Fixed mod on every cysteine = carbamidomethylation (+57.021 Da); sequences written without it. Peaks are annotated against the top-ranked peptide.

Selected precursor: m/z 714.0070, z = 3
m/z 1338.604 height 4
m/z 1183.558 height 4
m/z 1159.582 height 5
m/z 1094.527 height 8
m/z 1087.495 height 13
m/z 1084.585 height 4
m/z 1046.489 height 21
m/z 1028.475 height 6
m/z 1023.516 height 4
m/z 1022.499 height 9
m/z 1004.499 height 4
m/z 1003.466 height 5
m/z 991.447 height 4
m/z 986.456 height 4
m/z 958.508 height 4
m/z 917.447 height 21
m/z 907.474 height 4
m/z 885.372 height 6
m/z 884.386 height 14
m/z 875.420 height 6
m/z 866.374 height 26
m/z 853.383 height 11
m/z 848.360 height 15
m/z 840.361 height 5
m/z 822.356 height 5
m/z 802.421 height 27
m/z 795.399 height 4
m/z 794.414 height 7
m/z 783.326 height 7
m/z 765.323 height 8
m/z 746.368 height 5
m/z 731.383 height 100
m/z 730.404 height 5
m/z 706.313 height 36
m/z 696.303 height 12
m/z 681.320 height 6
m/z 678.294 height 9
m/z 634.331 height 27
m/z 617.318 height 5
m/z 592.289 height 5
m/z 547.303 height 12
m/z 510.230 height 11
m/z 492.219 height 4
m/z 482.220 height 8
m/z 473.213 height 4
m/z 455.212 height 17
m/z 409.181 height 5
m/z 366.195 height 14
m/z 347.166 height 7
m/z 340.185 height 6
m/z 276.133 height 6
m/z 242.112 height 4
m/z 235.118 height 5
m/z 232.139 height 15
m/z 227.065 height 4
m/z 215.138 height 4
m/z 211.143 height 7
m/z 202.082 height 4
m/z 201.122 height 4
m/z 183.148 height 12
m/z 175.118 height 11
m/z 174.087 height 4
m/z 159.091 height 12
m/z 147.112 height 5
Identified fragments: 175.118: y1+; 547.303: y5+; 634.331: y6+; 731.383: y7+; 366.195: y7++; 802.421: y8+; 917.447: y9+; 1046.489: y10+; 1159.582: y11+; 409.181: b4+; 510.230: b5+; 696.303: b6+; 884.386: b8+; 1094.527: b10+; 1338.604: b12+; 1028.475: y10-H2O+; 492.219: b5-H2O+; 678.294: b6-H2O+; 765.323: b7-H2O+; 866.374: b8-H2O+; 482.220: b9-H2O++; 183.148: PI-CO internal; 211.143: PI internal; 242.112: PSG internal; 340.185: PIE internal; 455.212: PIED internal; 159.091: imm. W
Matches:
* AEAHTWSTPIEDAPSGMLAR: very strong
Molecular formula: C92H142N26O31S | Mass error: -3.0 ppm | Share of listed intensity explained: 62% | Bond coverage: 12 of 19 | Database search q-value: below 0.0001 | Taxon: Mytilus edulis | Neutral mass: 2138.999 Da | Residues whose order the peaks leave open: A1-H4, S7-T8, G16-A19
Probable second peptide in the scan: NSCTGGDWQDEEKEQPHFPFDDGR, 4+, precursor 713.54. Ions: 202.082: b2+; 232.139: y2+; 347.166: y3+; 706.313: y6+; 853.383: y7+; 1087.495: y9+

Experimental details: Species sampled: Mytilus edulis. Sample details: material: digestive gland mitochondria; extract: phosphoprotein enrichment; treatment: hypoxia-reoxygenation (10 min anoxia, 15 min reoxygenation). enzyme=trypsin. Instrument for these spectra: Q Exactive.